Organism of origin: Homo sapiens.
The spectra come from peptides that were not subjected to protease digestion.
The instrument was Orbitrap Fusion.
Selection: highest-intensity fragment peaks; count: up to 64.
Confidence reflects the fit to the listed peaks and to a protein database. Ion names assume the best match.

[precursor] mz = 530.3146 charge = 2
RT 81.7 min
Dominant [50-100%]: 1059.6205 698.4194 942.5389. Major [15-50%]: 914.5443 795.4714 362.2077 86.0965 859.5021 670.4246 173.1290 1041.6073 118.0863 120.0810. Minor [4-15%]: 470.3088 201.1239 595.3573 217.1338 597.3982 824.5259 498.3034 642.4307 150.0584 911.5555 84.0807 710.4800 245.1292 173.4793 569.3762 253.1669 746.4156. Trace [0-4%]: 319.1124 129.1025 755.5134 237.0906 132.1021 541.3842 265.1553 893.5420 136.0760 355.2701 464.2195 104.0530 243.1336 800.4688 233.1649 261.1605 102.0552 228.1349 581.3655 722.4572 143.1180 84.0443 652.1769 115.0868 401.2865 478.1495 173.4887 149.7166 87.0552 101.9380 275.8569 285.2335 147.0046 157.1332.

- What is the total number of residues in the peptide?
  9 residues long.

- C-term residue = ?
  Valine, symbol V.

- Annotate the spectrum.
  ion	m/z
imm(E-H2O)	84.0443
imm(L/I)	86.0965
imm(E)	102.0552
y1+	118.0863
imm(F)	120.0810
a2+	173.1290
b2+	201.1239
int PF-CO	217.1338
int PF	245.1292
y2+	265.1553
y3+	362.2077
b4+	470.3088
int LRVE	498.3034
a5+	541.3842
b5+	569.3762
a6+	670.4246
b6+	698.4194
y6+	746.4156
b7+	795.4714
y7+	859.5021
a8+	914.5443
b8+	942.5389
parent+	1059.6205

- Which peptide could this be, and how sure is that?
  SLLRVEPFV 0.99

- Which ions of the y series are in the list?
  y1, y2, y3, y6 and y7.